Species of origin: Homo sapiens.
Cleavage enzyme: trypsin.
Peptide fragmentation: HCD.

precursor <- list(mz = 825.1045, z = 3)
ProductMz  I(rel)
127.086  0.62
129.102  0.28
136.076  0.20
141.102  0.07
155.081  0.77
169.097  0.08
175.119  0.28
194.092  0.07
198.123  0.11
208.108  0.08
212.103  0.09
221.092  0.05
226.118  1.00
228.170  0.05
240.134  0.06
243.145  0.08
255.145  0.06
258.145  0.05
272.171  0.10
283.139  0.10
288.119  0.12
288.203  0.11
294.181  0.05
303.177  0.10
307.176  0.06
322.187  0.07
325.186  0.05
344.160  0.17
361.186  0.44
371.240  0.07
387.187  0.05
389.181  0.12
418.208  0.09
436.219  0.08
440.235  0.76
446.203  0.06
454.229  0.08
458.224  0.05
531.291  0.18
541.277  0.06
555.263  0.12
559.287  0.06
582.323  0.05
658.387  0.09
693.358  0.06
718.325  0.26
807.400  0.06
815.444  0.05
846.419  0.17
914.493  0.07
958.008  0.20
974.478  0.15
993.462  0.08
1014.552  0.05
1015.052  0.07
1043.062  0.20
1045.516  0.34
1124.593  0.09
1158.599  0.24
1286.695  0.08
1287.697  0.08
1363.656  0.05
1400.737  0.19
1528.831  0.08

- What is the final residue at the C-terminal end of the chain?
  The residue is arginine (R).

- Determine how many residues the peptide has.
  Number of residues: 22.

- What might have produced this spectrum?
  #1 GPAYGLSAEVKNKLAQKYDHQR: 99%

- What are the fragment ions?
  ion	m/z
a2+	127.09
Y immonium	136.08
internal-PA-CO	141.10
b2+	155.08
internal-PA	169.10
y1+	175.12
a3+	198.12
b3-H2O+	208.11
internal-YG	221.09
b3+	226.12
internal-VK	228.17
internal-GLS-H2O	240.13
internal-KN	243.15
internal-GLS	258.15
internal-SAE	288.12
y2+	303.18
a4+	361.19
internal-KNK	371.24
internal-SAEV	387.19
b4+	389.18
a5+	418.21
y3+	440.24
b5+	446.20
a6+	531.29
b6-H2O+	541.28
y4+	555.26
b6+	559.29
y5+	718.33
y6+	846.42
y15++	914.49
y16++	958.01
y7+	974.48
y17++	1014.55
y17++ isotope	1015.05
y18++	1043.06
y8+	1045.52
y19++	1124.59
y9+	1158.60
y10+	1286.70
y10+ isotope	1287.70
y11+	1400.74
y12+	1528.83

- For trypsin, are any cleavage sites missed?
  It contains 3, located after K11, K13 and K17.

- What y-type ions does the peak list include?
  y1, y2, y3, y4, y5, y6, y7, y8, y9, y10, y11, y12, y15, y16, y17, y18 and y19.

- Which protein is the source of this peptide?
  Calponin-1 (CNN1, P51911), residues 9 to 30.

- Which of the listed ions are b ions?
  b2, b3, b4, b5 and b6.